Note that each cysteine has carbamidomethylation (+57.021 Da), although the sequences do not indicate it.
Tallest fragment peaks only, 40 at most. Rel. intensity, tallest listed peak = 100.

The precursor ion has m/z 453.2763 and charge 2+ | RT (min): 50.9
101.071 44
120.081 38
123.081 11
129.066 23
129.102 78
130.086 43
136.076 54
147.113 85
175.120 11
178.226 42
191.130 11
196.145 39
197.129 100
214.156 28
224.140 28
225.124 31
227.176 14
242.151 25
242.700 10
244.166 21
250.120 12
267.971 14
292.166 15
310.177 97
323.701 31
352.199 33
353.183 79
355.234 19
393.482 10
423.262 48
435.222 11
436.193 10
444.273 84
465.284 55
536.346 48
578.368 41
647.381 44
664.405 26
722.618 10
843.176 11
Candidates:
  QIQLLYK [99%]
Theoretical neutral mass: 904.5382 Da | Precursor mass error: -0.2 ppm | Matched intensity: 71% | Backbone bonds with an ion: 5 of 6 | Stretches of unproven order: Q1-I2
Identified fragments: 101.071 a1, 129.102 y1-H2O, 130.086 y1-NH3, 136.076 immonium Y, 147.113 y1, 214.156 a2, 224.140 b2-H2O, 225.124 b2-NH3, 227.176 LL internal, 242.151 b2, 292.166 y2-H2O, 310.177 y2, 352.199 b3-H2O, 353.183 b3-NH3, 355.234 IQL internal, 423.262 y3, 444.273 precursor-H2O++, 465.284 b4-H2O, 536.346 y4, 578.368 b5-H2O, 647.381 y5-NH3, 664.405 y5

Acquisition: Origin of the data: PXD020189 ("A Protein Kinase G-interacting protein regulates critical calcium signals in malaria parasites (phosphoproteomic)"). Organism: Plasmodium berghei ANKA. Conditions of this sample: strain: ANKA. The digest was prepared with trypsin. The experiment used Orbitrap Fusion Lumos as its mass spectrometer.